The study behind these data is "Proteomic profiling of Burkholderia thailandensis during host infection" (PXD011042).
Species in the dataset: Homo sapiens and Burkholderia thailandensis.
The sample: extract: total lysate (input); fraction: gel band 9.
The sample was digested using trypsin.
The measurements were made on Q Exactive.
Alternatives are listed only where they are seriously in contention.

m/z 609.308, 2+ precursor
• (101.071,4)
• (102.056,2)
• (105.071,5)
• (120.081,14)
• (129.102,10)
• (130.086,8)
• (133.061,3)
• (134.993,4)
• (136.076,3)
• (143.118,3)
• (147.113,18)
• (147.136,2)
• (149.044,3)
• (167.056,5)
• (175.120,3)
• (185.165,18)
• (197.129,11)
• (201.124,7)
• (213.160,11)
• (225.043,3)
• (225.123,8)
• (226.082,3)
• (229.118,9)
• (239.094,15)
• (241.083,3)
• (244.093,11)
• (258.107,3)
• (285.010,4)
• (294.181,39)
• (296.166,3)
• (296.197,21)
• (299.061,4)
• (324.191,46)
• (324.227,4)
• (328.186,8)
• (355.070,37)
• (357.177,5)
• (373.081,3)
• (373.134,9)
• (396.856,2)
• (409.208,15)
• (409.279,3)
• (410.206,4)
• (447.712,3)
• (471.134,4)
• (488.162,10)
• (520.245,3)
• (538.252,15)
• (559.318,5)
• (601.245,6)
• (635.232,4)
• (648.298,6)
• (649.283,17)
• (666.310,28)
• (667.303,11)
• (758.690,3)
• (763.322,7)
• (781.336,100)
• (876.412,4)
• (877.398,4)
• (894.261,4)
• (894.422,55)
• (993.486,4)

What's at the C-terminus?
Lysine, written K.

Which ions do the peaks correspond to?
101.071 [immonium Q] | 102.056 [immonium E] | 120.081 [immonium F] | 129.102 [y1-H2O] | 130.086 [y1-NH3] | 147.113 [y1] | 185.165 [int(LV-CO)] | 197.129 [a2] | 201.124 [int(LD-CO)] | 213.160 [int(LV)] | 225.123 [b2] | 229.118 [int(LD)] | 244.093 [int(DQ)] | 258.107 [int(QE)] | 294.181 [y2] | 296.197 [a3] | 324.191 [b3] | 328.186 [int(VLD)] | 357.177 [int(LDQ)] | 373.134 [int(DQE)] | 409.208 [y3] | 447.712 [y7++] | 488.162 [int(DQED)] | 520.245 [y4-H2O] | 538.252 [y4] | 648.298 [y5-H2O] | 649.283 [y5-NH3] | 666.310 [y5] | 763.322 [y6-H2O] | 781.336 [y6] | 876.412 [y7-H2O] | 877.398 [y7-NH3] | 894.422 [y7] | 993.486 [y8]

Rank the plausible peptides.
- [-17.0265]-QLVLDQEDFK (confidence 99%)

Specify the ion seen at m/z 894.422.
The peak at m/z 894.422 is y7: the last 7 residues (LDQEDFK), charge 1+.

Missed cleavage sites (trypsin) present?
Zero missed sites.